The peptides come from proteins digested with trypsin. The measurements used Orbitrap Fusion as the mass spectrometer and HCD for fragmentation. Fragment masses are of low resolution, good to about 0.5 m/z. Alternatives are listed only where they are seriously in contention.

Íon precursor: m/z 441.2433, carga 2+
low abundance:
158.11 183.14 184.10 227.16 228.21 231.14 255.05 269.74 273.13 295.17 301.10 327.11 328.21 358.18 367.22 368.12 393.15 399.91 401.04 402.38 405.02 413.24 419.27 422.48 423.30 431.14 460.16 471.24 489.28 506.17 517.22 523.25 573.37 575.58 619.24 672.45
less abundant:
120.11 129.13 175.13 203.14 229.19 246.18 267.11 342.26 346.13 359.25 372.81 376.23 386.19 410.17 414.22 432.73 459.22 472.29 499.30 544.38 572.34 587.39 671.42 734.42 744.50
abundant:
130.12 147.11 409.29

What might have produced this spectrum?
M[+15.9949]FDLLVK, probability 0.99

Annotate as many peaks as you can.
120.11 [immonium F] | 129.13 [y1-18] | 130.12 [y1-17] | 147.11 [y1] | 228.21 [y2-18] | 229.19 [y2-17] | 246.18 [y2] | 267.11 [a2] | 295.17 [b2] | 342.26 [y3-17] | 359.25 [y3] | 410.17 [b3] | 472.29 [y4] | 523.25 [b4] | 587.39 [y5] | 734.42 [y6]

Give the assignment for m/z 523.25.
The peak at m/z 523.25 comes from b4, that is, the first 4 residues (MFDL), charge 1+.

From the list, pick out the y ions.
y1, y2, y3, y4, y5 and y6.

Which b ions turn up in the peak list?
b2, b3 and b4.